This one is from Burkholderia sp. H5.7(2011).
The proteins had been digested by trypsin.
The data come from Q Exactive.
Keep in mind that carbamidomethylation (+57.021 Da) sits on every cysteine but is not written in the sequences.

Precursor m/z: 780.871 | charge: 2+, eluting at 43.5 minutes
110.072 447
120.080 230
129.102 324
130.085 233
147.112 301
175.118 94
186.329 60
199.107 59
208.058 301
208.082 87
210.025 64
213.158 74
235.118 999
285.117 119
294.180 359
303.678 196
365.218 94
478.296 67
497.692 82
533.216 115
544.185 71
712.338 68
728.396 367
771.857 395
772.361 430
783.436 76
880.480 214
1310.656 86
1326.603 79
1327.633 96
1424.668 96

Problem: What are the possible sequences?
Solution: HPSDDEPFSALAFK
Confidence: secure, 99%

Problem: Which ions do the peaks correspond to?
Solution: H immonium = 110.072 | F immonium = 120.080 | y1-H2O = 129.102 | y1-NH3 = 130.085 | y1 = 147.112 | b2 = 235.118 | y2 = 294.180 | y3 = 365.218 | y4 = 478.296 | b9-H2O^2+ = 497.692 | b10-H2O^2+ = 533.216 | int(PSDDE) = 544.185 | y13^2+ = 712.338 | p-H2O^2+ = 771.857 | p-NH3^2+ = 772.361 | y7 = 783.436 | y8 = 880.480 | y12 = 1326.603

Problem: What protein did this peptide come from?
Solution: Elongation factor G (fusA, A0AAW3N1Z5, Burkholderia ubonensis), residues 309 to 322.

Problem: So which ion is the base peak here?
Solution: The annotation at m/z 235.118 is b2, which stands for the first 2 residues (HP), charge 1+.

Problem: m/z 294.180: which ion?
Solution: The peak at m/z 294.180 belongs to y2, i.e. the last 2 residues (FK), charge 1+.